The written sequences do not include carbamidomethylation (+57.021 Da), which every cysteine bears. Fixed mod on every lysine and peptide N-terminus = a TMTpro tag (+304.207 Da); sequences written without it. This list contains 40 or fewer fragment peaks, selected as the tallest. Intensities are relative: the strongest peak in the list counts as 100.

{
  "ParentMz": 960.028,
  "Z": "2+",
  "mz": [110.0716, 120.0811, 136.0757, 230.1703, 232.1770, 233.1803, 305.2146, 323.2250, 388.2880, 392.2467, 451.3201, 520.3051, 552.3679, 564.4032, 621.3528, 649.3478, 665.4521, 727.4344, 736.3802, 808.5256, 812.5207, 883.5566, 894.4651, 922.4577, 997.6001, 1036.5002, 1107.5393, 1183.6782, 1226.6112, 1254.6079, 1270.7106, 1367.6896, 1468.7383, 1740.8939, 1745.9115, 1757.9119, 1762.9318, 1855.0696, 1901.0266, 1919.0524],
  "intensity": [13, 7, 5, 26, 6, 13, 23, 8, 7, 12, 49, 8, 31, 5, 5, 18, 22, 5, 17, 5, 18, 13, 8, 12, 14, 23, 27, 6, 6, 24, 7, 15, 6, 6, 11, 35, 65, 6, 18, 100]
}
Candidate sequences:
1. SQESWNAFLTK | 0.99
Elemental formula: C75[13C]14H137N17[15N]4O25; Calculated monoisotopic mass: 1918.0446 Da; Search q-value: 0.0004; Source protein: Trafficking protein particle complex subunit 10 (TRAPPC10, A0A9F2QWF3); Protein positions: 194-204; Measured neutral mass: 1918.041 Da; Order not shown by the fragments: none
Interpreted peaks:
* 120.0811 = imm. F
* 305.2146 = intact tag
* 392.2467 = b1
* 451.3201 = y1
* 520.3051 = b2
* 552.3679 = y2
* 621.3528 = a3
* 649.3478 = b3
* 665.4521 = y3
* 736.3802 = b4
* 812.5207 = y4
* 883.5566 = y5
* 894.4651 = a5
* 922.4577 = b5
* 997.6001 = y6
* 1036.5002 = b6
* 1107.5393 = b7
* 1183.6782 = y7
* 1226.6112 = a8
* 1254.6079 = b8
* 1270.7106 = y8
* 1367.6896 = b9
* 1468.7383 = b10
* 1919.0524 = precursor

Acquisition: Sample origin: Python bivittatus. Recorded for this sample: material: heart ventricle tissue; mixed: pooled feeding timepoints (TMT multiplex). The peptides result from digestion with trypsin. MS instrument: Q Exactive HF-X. Multiply charged fragments may be listed at their singly charged m/z, since the data were charge-deconvoluted.